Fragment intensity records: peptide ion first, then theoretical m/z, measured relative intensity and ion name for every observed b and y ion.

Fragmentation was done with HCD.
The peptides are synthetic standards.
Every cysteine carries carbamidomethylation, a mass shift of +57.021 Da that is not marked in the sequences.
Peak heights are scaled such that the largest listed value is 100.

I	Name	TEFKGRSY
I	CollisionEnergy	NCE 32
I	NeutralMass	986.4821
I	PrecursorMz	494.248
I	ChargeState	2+
182.08 → 100 <y1+> / 231.10 → 61 <b2+> /
379.20 → 51 <y6++> / 482.24 → 46 <y4+> /
610.33 → 52 <y5+> / 757.40 → 80 <y6+> /
886.44 → 16 <y7+>

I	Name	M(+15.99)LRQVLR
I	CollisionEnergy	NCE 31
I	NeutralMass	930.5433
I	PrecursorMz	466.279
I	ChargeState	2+
175.12 → 100 <y1+> / 261.13 → 3 <b2+> /
273.15 → 3 <b4++> / 288.20 → 10 <y2+> /
322.68 → 5 <b5++> / 387.27 → 8 <y3+> /
392.76 → 9 <y6++> / 515.33 → 23 <y4+> /
644.35 → 18 <b5+> / 757.44 → 26 <b6+>

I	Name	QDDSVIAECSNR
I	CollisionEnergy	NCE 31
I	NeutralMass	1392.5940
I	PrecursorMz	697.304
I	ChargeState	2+
175.12 → 9 <y1+> / 244.09 → 10 <b2+> /
536.22 → 13 <y4+> / 665.27 → 23 <y5+> /
736.30 → 66 <y6+> / 849.39 → 100 <y7+> /
948.46 → 18 <y8+> / 1035.49 → 10 <y9+> /
1150.52 → 15 <y10+>

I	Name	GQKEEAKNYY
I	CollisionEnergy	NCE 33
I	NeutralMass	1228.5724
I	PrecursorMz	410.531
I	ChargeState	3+
182.08 → 100 <y1+> / 186.09 → 29 <b2+> /
314.18 → 11 <b3+> / 345.14 → 11 <y2+> /
386.20 → 4 <b7++> / 443.22 → 39 <b4+> /
522.75 → 5 <y8++> / 524.76 → 3 <b9++> /
572.27 → 25 <b5+> / 587.28 → 11 <y4+> /
643.30 → 20 <b6+> / 658.32 → 6 <y5+> /
771.40 → 8 <b7+> / 787.36 → 2 <y6+> /
885.44 → 2 <b8+>